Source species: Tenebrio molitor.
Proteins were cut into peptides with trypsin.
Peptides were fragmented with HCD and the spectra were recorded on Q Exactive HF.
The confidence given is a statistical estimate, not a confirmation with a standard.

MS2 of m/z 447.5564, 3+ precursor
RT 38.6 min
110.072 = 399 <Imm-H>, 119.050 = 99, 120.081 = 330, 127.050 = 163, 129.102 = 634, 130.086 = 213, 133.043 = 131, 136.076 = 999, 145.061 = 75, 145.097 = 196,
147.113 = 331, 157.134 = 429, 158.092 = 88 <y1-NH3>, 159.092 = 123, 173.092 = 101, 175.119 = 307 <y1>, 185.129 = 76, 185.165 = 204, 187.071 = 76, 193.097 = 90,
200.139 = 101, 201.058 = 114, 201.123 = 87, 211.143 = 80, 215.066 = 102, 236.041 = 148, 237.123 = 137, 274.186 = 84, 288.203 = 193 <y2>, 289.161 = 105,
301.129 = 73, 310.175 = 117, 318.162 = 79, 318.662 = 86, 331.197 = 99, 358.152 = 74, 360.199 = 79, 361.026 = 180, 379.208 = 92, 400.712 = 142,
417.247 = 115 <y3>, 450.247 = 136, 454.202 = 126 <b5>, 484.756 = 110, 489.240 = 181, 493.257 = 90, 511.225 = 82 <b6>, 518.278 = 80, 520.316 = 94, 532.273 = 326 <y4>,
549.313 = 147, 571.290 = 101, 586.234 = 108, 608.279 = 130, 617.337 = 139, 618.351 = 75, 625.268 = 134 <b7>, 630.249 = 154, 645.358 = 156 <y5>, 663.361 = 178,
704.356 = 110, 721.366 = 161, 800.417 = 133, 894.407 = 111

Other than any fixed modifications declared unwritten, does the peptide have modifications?
Modifications to report: none.

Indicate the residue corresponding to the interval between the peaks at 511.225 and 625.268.
A gap of 114.043 fits asparagine (N), residue mass 114.043.

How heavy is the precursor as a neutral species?
The calculation (m/z − 1.00728) × 3 returns 1339.647 Da.

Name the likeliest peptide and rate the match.
HSSAAGNALDELR, very high

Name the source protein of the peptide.
alcohol-forming fatty acyl-CoA reductase (NADPH) (GEV33_009973, A0A8J6HE78), residues 668 to 680.

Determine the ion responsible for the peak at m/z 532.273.
That peak, m/z 532.273, is y4: the last 4 residues (DELR), charge 1+.

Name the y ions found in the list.
y1, y2, y3, y4 and y5.